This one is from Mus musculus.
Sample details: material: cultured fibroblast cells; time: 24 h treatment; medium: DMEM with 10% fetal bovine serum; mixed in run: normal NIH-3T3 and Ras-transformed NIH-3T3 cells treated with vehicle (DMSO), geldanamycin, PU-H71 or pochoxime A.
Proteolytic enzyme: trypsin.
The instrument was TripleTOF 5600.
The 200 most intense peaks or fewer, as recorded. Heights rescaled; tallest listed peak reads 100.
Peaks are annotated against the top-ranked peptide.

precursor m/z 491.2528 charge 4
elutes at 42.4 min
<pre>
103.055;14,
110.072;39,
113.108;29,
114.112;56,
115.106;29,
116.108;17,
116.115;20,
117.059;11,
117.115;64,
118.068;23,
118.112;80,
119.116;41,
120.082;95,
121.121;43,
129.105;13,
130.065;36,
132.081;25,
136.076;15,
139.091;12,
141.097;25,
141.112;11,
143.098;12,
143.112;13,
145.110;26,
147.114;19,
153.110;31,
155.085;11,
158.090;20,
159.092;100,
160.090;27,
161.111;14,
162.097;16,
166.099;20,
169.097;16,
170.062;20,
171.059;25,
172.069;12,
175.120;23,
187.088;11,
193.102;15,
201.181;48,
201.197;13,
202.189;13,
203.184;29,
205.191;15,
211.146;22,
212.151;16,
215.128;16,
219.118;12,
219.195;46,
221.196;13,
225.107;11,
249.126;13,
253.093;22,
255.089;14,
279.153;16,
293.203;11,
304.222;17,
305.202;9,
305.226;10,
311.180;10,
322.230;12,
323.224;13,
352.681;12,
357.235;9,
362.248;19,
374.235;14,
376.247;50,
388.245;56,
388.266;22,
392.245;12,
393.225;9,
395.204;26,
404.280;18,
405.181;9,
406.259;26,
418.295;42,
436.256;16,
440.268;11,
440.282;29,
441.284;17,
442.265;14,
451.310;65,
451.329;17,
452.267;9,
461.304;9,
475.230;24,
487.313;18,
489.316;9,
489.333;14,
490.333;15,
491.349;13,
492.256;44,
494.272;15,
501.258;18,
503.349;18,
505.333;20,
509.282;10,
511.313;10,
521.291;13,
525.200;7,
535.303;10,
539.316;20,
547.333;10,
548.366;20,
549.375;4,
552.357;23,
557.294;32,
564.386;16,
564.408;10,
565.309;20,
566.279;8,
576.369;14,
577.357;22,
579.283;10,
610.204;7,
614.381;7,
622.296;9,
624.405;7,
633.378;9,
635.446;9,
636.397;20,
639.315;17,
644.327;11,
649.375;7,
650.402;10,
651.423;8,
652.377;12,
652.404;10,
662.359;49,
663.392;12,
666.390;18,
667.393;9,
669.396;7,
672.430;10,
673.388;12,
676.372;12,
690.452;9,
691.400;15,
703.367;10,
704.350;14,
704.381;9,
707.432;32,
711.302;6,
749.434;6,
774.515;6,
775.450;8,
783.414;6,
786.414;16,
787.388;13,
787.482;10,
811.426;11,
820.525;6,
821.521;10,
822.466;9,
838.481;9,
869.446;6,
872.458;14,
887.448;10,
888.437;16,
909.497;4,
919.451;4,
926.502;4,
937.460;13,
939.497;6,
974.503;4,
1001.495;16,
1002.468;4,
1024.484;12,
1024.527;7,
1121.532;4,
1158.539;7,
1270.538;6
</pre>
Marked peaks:
imm(H) 110.072
reporter 113.108
reporter 114.112
reporter 115.106
reporter 116.108
reporter 116.115
reporter 117.115
reporter 118.112
reporter 119.116
reporter 121.121
y1-NH3 158.090
imm(W) 159.092
y1 175.120
b2++ 279.153
b3++ 352.681
y3 393.225
b1 442.265
y4 494.272
b6++ 501.258
b2 557.294
y5 565.309
y6 662.359
a3 676.372
y12++ 703.367
y7 775.450
b4-H2O 783.414
b5 872.458
b6 1001.495
What it could be:
  [iTRAQ8plex]-HDFPAEWIPATFAR | 99%
Calculated mass: 1961.0102 Da
Error: -14.3 ppm
Intensity explained: 26%
Bond coverage: 11 of 13
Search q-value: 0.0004
Protein: Molybdate-anion transporter (Mfsd5, Q921Y4)
Species: Mus musculus
Stretches of unproven order: P4-A5, F12-A13